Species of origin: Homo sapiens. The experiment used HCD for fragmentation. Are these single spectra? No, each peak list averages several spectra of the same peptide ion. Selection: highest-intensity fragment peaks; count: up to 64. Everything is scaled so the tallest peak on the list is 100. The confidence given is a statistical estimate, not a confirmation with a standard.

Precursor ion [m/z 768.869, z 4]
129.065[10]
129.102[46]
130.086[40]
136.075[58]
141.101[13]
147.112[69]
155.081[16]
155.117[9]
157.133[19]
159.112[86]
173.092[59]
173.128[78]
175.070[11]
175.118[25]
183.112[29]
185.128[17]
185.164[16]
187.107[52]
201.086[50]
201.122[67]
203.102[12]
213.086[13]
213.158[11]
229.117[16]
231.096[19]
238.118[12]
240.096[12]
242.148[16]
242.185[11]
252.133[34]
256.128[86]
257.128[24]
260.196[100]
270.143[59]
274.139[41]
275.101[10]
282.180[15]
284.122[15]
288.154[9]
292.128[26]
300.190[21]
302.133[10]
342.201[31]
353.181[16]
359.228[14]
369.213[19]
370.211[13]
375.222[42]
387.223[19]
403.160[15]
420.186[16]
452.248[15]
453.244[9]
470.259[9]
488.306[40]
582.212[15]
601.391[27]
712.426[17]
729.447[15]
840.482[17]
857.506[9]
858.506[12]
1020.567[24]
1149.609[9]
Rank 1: REM[Oxidation]AEM[Oxidation]RARM[Oxidation]QQQLDEYQELLDIK
Est. probability: 0.90
PTMs: oxidation on M3, oxidation on M6 and oxidation on M10 | Elemental formula: C126H210N38O45S3 | Calculated monoisotopic mass: 3071.4474 Da | Intensity explained: 29% | Residues whose order the peaks leave open: R1-E19
Ions assigned: 147.112 y1+; 260.196 y2+; 375.222 y3+; 488.306 y4+; 601.391 y5+; 129.102 y1-H2O+; 130.086 y1-NH3+; 242.185 y2-H2O+; 712.426 y6-H2O+; 840.482 y7-H2O+; 342.201 int LLD; 370.211 int QQL; 136.075 Imm-Y